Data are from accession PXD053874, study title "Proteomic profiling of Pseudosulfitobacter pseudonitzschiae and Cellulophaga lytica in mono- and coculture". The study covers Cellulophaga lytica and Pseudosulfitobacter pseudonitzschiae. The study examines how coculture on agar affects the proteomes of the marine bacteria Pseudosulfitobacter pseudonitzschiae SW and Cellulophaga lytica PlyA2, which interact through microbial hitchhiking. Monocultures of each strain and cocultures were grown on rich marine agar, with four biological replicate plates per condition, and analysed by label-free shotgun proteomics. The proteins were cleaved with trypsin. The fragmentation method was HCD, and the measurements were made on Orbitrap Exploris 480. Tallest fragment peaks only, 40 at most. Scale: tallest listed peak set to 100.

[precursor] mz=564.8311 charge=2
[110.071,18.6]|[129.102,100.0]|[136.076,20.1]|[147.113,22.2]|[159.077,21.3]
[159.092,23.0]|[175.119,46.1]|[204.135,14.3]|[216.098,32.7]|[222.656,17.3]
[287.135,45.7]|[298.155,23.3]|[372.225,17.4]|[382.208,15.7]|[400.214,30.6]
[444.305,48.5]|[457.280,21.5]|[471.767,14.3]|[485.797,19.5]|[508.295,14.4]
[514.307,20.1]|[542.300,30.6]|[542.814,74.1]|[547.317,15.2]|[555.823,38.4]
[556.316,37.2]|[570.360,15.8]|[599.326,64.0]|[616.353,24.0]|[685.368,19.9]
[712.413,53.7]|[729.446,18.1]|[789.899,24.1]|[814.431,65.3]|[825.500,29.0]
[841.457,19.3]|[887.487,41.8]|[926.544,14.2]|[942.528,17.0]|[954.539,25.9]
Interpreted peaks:
m/z 159.077: b2
m/z 175.119: y1
m/z 216.098: b3
m/z 287.135: b4
m/z 372.225: a5
m/z 382.208: b5-H2O
m/z 400.214: b5
m/z 444.305: y3
m/z 457.280: y8^2
m/z 485.797: y9^2
m/z 514.307: y10^2
m/z 542.300: y4-NH3
m/z 555.823: precursor-H2O^2
m/z 556.316: precursor-NH3^2
m/z 599.326: y5-NH3
m/z 616.353: y5
m/z 712.413: y6-NH3
m/z 729.446: y6
m/z 825.500: y7-NH3
m/z 841.457: b9
m/z 926.544: a10
m/z 954.539: b10
Assignment: TGGALLGDRIR 99%
Modified residues: none | Formula: C47H85N17O15 | Monoisotopic mass: 1127.6411 Da | Precursor mass error: +5.8 ppm | Share of listed intensity explained: 55% | Backbone bonds with an ion: 9 of 10 | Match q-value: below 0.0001 | Protein match: Fused isobutyryl-CoA mutase (icmF, F0RHS9) | Neutral mass: 1127.648 Da